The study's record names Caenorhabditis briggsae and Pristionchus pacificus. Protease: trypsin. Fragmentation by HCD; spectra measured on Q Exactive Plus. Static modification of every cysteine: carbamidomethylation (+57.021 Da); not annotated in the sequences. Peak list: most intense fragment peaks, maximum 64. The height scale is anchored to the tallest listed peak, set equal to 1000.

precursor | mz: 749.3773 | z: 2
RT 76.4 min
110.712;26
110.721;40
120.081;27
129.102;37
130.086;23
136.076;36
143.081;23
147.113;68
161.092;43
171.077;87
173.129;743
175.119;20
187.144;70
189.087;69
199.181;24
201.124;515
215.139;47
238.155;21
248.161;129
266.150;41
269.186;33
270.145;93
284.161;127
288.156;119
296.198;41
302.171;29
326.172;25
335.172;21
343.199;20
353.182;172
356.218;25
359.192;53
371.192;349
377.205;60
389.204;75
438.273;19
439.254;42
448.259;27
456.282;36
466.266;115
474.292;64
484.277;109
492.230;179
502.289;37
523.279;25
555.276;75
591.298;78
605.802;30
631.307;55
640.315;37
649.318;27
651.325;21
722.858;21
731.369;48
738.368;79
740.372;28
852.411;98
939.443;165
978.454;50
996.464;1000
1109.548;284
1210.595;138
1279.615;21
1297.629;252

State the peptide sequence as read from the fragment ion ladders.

The precursor has m/z 749.3773 and charge 2+, which gives a neutral mass of 1496.740 Da.

y series (read from the C-terminus; start 19.018, water plus a proton):
y1 147.113: +128.095 = K
y2 248.161: +101.048 = T
y3 377.205: +129.044 = E
y4 492.230: +115.025 = D
y5 591.298: +99.068 = V
y6 738.368: +147.070 = F
y7 852.411: +114.043 = N
y8 939.443: +87.032 = S
y9 996.464: +57.021 = G
y10 1109.548: +113.084 = L/I
y11 1210.595: +101.047 = T
y12 1297.629: +87.034 = S
From: last y ion; to: whole peptide (MH+); difference: 200.12 = a mass that would fit L/I + S, or T + V

From a start of one proton (1.007), the b ions read from the N-terminal end:
b2 201.124: +200.117 = a mass that would fit L/I + S, or T + V
b3 288.156: +87.032 = S
b4 389.204: +101.048 = T
b5 502.289: +113.085 = L/I

These singly charged ions give only part of the sequence: <gap 200.117>STLGSNFVDETK. Any L could be I.

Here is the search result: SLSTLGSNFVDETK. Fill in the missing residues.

- SL: calculated 200.116, observed 200.117
The whole peptide comes to 1496.736 Da, against 1496.740 measured.

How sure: 99%
Matched peaks:
120.081,immonium F
129.102,y1-H2O
130.086,y1-NH3
147.113,y1
161.092,internal-ST-CO
171.077,internal-ST-H2O
173.129,a2
187.144,internal-TL-CO
189.087,internal-ST
201.124,b2
215.139,internal-TL
248.161,y2
270.145,b3-H2O
284.161,internal-LST-H2O
288.156,b3
302.171,internal-LST
359.192,y3-H2O
371.192,b4-H2O
377.205,y3
389.204,b4
474.292,a5
484.277,b5-H2O
492.230,y4
502.289,b5
555.276,y10++
591.298,y5
605.802,y11++
640.315,y12-H2O++
649.318,y12++
738.368,y6
740.372,precursor-H2O++
852.411,y7
939.443,y8
978.454,y9-H2O
996.464,y9
1109.548,y10
1210.595,y11
1279.615,y12-H2O
1297.629,y12